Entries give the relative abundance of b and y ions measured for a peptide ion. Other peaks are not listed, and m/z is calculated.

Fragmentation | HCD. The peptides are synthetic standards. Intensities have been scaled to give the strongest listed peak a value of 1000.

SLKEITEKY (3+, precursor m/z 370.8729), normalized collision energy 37
(182.081 286) (y_1)
(201.123 168) (b_2)
(270.637 18) (y_4(2+))
(310.176 1000) (y_2)
(327.179 24) (y_5(2+))
(329.218 128) (b_3)
(439.219 177) (y_3)
(458.261 859) (b_4)
(540.266 183) (y_4)
(571.345 50) (b_5)
(653.350 44) (y_5)
(782.393 37) (y_6)

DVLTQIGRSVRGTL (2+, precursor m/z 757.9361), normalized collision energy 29
(132.102 23) (y_1)
(215.103 159) (b_2)
(233.150 13) (y_2)
(290.171 11) (y_3)
(328.187 78) (b_3)
(429.234 85) (b_4)
(446.272 35) (y_4)
(479.793 23) (y_9(2+))
(543.823 20) (y_10(2+))
(545.341 26) (y_5)
(557.293 33) (b_5)
(594.346 35) (y_11(2+))
(613.354 247) (b_11(2+))
(632.373 68) (y_6)
(641.865 45) (b_12(2+))
(650.888 86) (y_12(2+))
(692.389 80) (b_13(2+))
(700.423 1000) (y_13(2+))
(845.495 20) (y_8)
(883.500 44) (b_8)
(1069.600 110) (b_10)

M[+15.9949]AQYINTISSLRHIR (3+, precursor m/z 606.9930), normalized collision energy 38
(175.119 916) (y_1)
(219.080 251) (b_2)
(288.203 74) (y_2)
(347.138 304) (b_3)
(425.262 159) (y_3)
(434.759 58) (y_7(2+))
(491.301 85) (y_8(2+))
(510.202 52) (b_4)
(541.825 165) (y_9(2+))
(598.847 735) (y_10(2+))
(655.389 763) (y_11(2+))
(736.920 1000) (y_12(2+))
(800.950 532) (y_13(2+))
(836.468 245) (y_14(2+))
(868.511 77) (y_7)
(1082.643 37) (y_9)
(1196.686 61) (y_10)

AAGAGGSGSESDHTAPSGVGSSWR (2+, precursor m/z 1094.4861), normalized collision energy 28
(143.081 6) (b_2)
(175.119 84) (y_1)
(200.103 33) (b_3)
(271.140 17) (b_4)
(328.162 11) (b_5)
(361.198 35) (y_2)
(385.183 14) (b_6)
(448.230 52) (y_3)
(472.215 21) (b_7)
(529.237 12) (b_8)
(535.262 45) (y_4)
(592.284 269) (y_5)
(616.269 22) (b_9)
(621.305 9) (y_12(2+))
(691.352 30) (y_6)
(745.311 47) (b_10)
(748.374 75) (y_7)
(786.856 10) (y_15(2+))
(830.372 19) (y_16(2+))
(832.343 19) (b_11)
(835.406 45) (y_8)
(858.882 57) (y_17(2+))
(902.398 66) (y_18(2+))
(930.909 83) (y_19(2+))
(932.458 1000) (y_9)
(947.370 103) (b_12)
(959.420 151) (y_20(2+))
(994.938 49) (y_21(2+))
(1003.496 369) (y_10)
(1023.449 204) (y_22(2+))
(1058.968 63) (y_23(2+))
(1084.429 188) (b_13)
(1104.543 232) (y_11)
(1185.477 230) (b_14)
(1241.602 182) (y_12)
(1256.514 421) (b_15)
(1353.567 12) (b_16)
(1356.629 53) (y_13)
(1440.599 15) (b_17)
(1443.661 78) (y_14)
(1497.620 12) (b_18)
(1572.704 22) (y_15)
(1596.688 53) (b_19)
(1659.736 11) (y_16)
(1716.757 20) (y_17)
(1917.832 10) (y_20)

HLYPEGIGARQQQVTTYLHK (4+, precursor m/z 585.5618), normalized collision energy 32
(147.113 112) (y_1)
(251.150 448) (b_2)
(256.137 36) (b_4(2+))
(284.172 308) (y_2)
(320.658 137) (b_5(2+))
(349.169 112) (b_6(2+))
(381.711 29) (y_6(2+))
(397.256 83) (y_3)
(414.214 698) (b_3)
(450.902 36) (b_12(3+))
(493.588 24) (b_13(3+))
(526.611 32) (b_14(3+))
(547.791 21) (b_10(2+))
(559.304 33) (y_9(2+))
(560.319 181) (y_4)
(611.820 73) (b_11(2+))
(640.309 134) (b_5)
(661.367 220) (y_5)
(675.849 355) (b_12(2+))
(697.330 1000) (b_6)
(701.383 109) (y_11(2+))
(736.902 69) (y_12(2+))
(739.879 449) (b_13(2+))
(762.414 607) (y_6)
(765.413 979) (y_13(2+))
(789.413 99) (b_14(2+))
(810.414 68) (b_7)
(821.955 71) (y_14(2+))
(850.466 203) (y_15(2+))
(861.483 173) (y_7)
(914.987 30) (y_16(2+))

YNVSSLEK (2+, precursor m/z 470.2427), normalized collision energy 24
(147.113 99) (y_1)
(276.155 91) (y_2)
(278.114 1000) (b_2)
(282.155 3) (y_5(2+))
(331.690 19) (y_6(2+))
(377.182 112) (b_3)
(388.711 12) (y_7(2+))
(389.239 46) (y_3)
(464.214 13) (b_4)
(476.271 262) (y_4)
(551.246 2) (b_5)
(563.304 723) (y_5)
(662.372 885) (y_6)
(664.330 3) (b_6)
(776.415 403) (y_7)
(793.373 4) (b_7)

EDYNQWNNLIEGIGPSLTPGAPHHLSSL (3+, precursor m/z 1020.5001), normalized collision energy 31
(110.071 20) (immonium H)
(245.077 125) (b_2)
(408.140 48) (b_3)
(508.270 186) (y_10(2+))
(522.183 50) (b_4)
(556.309 152) (y_5)
(558.793 21) (y_11(2+))
(650.242 88) (b_5)
(693.368 47) (y_6)
(707.378 60) (y_14(2+))
(735.889 55) (y_15(2+))
(790.421 390) (y_7)
(792.431 19) (y_16(2+))
(836.321 61) (b_6)
(861.458 55) (y_8)
(885.463 31) (y_18(2+))
(918.479 128) (y_9)
(950.364 34) (b_7)
(998.547 28) (y_20(2+))
(1015.532 1000) (y_10)
(1064.407 52) (b_8)
(1116.580 255) (y_11)
(1177.491 89) (b_9)
(1229.664 32) (y_12)
(1316.696 57) (y_13)
(1413.749 177) (y_14)
(1470.770 237) (y_15)
(1640.875 37) (y_17)
(1769.918 29) (y_18)

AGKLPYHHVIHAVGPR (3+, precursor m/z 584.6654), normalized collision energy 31
(129.066 14) (b_2)
(175.119 15) (y_1)
(257.161 165) (b_3)
(272.172 11) (y_2)
(318.682 88) (y_6(2+))
(329.193 47) (y_3)
(370.245 435) (b_4)
(375.224 25) (y_7(2+))
(384.214 5) (b_7(2+))
(424.759 16) (y_8(2+))
(428.262 47) (y_4)
(452.743 54) (b_8(2+))
(467.298 5) (b_5)
(493.288 129) (y_9(2+))
(499.299 141) (y_5)
(502.277 70) (b_9(2+))
(558.819 29) (b_10(2+))
(561.818 238) (y_10(2+))
(627.349 28) (b_11(2+))
(630.361 10) (b_6)
(636.358 177) (y_6)
(643.349 71) (y_11(2+))
(662.867 20) (b_12(2+))
(691.876 1000) (y_12(2+))
(712.401 7) (b_13(2+))
(748.418 243) (y_13(2+))
(749.442 303) (y_7)
(767.420 51) (b_7)
(812.465 11) (y_14(2+))
(840.976 15) (y_15(2+))
(848.510 153) (y_8)
(904.479 12) (b_8)
(985.569 133) (y_9)
(1003.547 10) (b_9)
(1116.631 16) (b_10)
(1122.628 15) (y_10)
(1285.691 5) (y_11)

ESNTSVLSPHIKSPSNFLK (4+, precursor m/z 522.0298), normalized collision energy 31
(147.113 154) (y_1)
(217.082 22) (b_2)
(260.197 35) (y_2)
(261.158 17) (y_4(2+))
(353.200 18) (y_6(2+))
(390.893 23) (y_10(3+))
(423.243 88) (y_11(3+))
(432.173 19) (b_4)
(452.254 44) (y_12(3+))
(460.764 26) (y_8(2+))
(489.949 56) (y_13(3+))
(519.205 128) (b_5)
(521.308 53) (y_4)
(560.285 24) (b_16(3+))
(585.835 216) (y_10(2+))
(618.273 34) (b_6)
(634.362 516) (y_11(2+))
(677.878 485) (y_12(2+))
(705.393 78) (y_6)
(734.420 1000) (y_13(2+))
(783.954 206) (y_14(2+))
(792.425 89) (y_7)
(827.470 343) (y_15(2+))
(920.520 93) (y_8)
(1033.604 32) (y_9)